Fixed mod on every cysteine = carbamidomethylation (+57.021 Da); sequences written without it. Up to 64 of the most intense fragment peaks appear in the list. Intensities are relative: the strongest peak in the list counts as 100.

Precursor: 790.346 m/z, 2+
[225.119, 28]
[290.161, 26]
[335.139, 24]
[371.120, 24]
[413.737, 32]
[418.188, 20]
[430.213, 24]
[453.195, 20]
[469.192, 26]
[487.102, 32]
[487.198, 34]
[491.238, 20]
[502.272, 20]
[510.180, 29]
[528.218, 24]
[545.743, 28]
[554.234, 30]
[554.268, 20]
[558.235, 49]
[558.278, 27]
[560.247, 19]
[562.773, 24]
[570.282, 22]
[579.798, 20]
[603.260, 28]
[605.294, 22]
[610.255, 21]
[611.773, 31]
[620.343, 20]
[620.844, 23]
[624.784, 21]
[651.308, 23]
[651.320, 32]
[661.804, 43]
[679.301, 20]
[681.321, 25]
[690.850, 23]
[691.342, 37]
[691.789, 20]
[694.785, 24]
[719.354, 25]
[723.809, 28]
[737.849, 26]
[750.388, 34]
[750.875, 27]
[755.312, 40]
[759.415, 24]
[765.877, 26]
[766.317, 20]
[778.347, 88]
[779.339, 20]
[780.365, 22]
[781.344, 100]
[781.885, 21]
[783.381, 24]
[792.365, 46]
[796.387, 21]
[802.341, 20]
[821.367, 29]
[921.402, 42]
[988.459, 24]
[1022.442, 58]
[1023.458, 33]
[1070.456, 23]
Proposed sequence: ELEDATE[Methyl]TADAMNR
Estimated probability: 35%
Peak assignments:
m/z 781.344: precursor-H2O 2+
m/z 778.347: y7
m/z 1022.442: y9
m/z 558.235: b5
m/z 921.402: y8
m/z 487.198: b4
m/z 225.119: b2-H2O
m/z 469.192: b4-H2O
m/z 802.341: b7
m/z 491.238: y4

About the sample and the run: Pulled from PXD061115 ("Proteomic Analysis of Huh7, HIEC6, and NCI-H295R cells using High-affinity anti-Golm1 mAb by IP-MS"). The sample comes from Homo sapiens. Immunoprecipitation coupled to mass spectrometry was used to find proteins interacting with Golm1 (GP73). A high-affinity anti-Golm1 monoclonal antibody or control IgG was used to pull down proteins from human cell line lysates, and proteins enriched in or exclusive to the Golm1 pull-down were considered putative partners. Sample details: strain: HIEC-6; treatment: control IgG pull-down; extract: immunoprecipitation. Proteolysis was carried out with trypsin. Acquisition instrument: Bruker Daltonics timsTOF series.